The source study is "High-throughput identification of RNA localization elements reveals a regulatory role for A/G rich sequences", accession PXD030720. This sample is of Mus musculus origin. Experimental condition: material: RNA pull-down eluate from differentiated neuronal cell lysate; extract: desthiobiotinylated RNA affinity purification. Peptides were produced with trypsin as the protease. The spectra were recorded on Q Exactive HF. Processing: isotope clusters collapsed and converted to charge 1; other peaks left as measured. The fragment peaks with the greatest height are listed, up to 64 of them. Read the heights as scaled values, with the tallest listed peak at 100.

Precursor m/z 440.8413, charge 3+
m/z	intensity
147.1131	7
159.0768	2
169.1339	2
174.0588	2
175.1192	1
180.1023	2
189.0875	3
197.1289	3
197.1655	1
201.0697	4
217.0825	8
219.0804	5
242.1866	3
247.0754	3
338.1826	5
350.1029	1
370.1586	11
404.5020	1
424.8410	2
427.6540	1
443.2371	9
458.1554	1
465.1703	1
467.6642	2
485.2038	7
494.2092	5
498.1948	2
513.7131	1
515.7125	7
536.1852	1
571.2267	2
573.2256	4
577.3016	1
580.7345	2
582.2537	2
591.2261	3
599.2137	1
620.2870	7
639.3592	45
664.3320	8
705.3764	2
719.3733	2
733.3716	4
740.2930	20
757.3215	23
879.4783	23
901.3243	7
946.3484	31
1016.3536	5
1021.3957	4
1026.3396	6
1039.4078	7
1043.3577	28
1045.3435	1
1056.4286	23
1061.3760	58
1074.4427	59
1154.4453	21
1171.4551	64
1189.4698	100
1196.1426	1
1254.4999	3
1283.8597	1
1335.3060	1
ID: MDSTEPPYSQK plus a calcium ion in place of two protons (+37.947 Da), site not determined
Conf.: 0.80
Measured neutral mass: 1319.502 Da
Matched peaks: y1 (147.1131) | internal ST (189.0875) | a2 (219.0804) | b2 (247.0754) | y8-H2O++ (485.2038) | y8++ (494.2092) | y6 (719.3733) | y9-H2O (1056.4286) | y9 (1074.4427) | y10-H2O (1171.4551) | y10 (1189.4698)